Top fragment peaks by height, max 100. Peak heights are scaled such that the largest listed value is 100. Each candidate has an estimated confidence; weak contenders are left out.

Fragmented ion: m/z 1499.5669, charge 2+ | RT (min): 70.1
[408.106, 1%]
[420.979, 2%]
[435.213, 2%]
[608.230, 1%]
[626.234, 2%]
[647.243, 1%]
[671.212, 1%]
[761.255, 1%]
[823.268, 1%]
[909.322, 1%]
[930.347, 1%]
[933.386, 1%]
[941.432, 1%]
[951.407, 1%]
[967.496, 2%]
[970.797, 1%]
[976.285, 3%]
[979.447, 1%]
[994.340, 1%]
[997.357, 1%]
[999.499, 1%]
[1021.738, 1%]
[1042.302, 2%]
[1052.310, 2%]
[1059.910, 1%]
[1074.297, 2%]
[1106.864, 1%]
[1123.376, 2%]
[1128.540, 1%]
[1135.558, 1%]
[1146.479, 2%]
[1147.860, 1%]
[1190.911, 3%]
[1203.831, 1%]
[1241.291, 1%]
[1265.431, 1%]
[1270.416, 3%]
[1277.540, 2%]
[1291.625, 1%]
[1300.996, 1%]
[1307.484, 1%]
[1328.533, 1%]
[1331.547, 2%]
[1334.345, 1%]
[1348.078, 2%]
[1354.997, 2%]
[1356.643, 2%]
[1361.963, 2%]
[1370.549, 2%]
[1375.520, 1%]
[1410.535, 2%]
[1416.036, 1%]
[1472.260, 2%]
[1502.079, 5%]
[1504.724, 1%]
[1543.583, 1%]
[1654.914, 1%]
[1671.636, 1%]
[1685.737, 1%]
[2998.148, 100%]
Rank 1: EDM(diox)AALEKDYEEVGADSADGEDEGEEY, 35%; else none of these, 65%
Neutral mass: 2997.119 Da
Annotated peaks: {"626.234": "y5", "1671.636": "y16", "408.106": "b3", "608.230": "y5-H2O", "909.322": "y8-H2O", "2998.148": "precursor"}

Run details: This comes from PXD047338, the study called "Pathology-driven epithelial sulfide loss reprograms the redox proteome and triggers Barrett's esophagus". Species sampled: Homo sapiens. Experimental condition: material: esophageal biopsy. Peptides were produced with trypsin as the protease. The data come from timsTOF Pro 2.